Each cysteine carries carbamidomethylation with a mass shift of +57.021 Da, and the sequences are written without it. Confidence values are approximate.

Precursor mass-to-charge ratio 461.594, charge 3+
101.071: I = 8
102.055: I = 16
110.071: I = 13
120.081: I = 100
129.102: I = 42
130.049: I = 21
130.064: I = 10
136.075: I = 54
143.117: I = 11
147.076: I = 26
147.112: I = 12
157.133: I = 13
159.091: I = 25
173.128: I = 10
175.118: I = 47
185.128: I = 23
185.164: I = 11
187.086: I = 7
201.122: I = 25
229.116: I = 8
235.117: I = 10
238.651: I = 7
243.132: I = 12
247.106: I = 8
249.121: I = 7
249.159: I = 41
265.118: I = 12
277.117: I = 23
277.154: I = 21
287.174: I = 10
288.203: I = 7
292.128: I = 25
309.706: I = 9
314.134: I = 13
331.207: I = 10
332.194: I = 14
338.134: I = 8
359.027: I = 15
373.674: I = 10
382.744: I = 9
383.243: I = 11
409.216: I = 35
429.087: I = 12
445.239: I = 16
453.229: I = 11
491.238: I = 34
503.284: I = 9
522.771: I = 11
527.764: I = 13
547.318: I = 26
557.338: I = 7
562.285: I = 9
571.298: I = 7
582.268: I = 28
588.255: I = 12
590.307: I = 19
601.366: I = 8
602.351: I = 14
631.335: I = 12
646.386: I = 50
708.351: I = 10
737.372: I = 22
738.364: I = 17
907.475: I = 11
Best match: KIPHGLFVCGVR
Estimated confidence: almost certain
PTMs: only the fixed ones
Theoretical neutral mass: 1381.7653 Da
Cleavages seen: 8 of 11
Order not fixed by the main ion series: K1-I2, G5-L6, G10-V11
Peak assignments:
ion	m/z
imm(H)	110.071
imm(F)	120.081
y1	175.118
b4^2	238.651
y3	331.207
y4	491.238
y9^2	522.771
y10^2	571.298
y5	590.307
y6	737.372
y8	907.475

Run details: Sample details: organism: Synechococcus; treatment: cyanophage infection. Enzyme used for proteolysis: trypsin. The instrument was Q Exactive, and the fragmentation method was HCD.